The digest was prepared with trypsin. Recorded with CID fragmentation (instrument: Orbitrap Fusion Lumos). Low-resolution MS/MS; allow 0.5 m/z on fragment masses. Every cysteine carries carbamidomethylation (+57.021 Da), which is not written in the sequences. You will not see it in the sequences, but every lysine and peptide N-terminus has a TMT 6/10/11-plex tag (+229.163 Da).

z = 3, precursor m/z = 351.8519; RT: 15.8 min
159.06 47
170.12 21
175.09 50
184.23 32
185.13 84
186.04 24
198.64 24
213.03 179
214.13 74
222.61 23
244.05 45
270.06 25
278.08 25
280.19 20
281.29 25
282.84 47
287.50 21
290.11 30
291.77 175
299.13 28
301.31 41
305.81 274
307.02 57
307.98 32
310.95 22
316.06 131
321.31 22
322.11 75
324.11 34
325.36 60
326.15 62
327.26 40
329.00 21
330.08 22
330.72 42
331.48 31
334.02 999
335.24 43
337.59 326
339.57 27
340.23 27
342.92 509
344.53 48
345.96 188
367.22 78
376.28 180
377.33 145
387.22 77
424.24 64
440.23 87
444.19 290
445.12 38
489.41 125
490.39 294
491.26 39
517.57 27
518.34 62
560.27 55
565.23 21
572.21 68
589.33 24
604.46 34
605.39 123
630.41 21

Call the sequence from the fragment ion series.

Neutral precursor mass: 1052.534 Da, from m/z 351.8519 at charge 3+.

Reading the y ions from the C-terminus, with water plus a proton (19.018) as the start:
y1 175.09: +156.07 = R
y2 290.11: +115.02 = D
y3 387.22: +97.11 = P
y4 444.19: +56.97 = G
Gap between the last y ion and the whole peptide (MH+): 609.35 = a stretch of undetermined residues

With a proton (1.007) as the starting point, the b ladder from the N-terminus reads:
b1 367.22: +366.21 = H with the terminal +229.16
b2 424.24: +57.02 = G

Joining the ladders at b 424.24 and y 444.19: 186.12 = W

Assigned peptide HGWGPDR, theoretical mass 1052.535 Da.

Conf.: 99%
Peak annotations:
159.06: imm(W)
175.09: y(1)
290.11: y(2)
305.81: b(3)^2+
316.06: y(5)^2+
334.02: b(4)^2+
345.96: parent-18^3+
367.22: b(1)
387.22: y(3)
424.24: b(2)
440.23: b(6)^2+
444.19: y(4)
445.12: y(4) iso1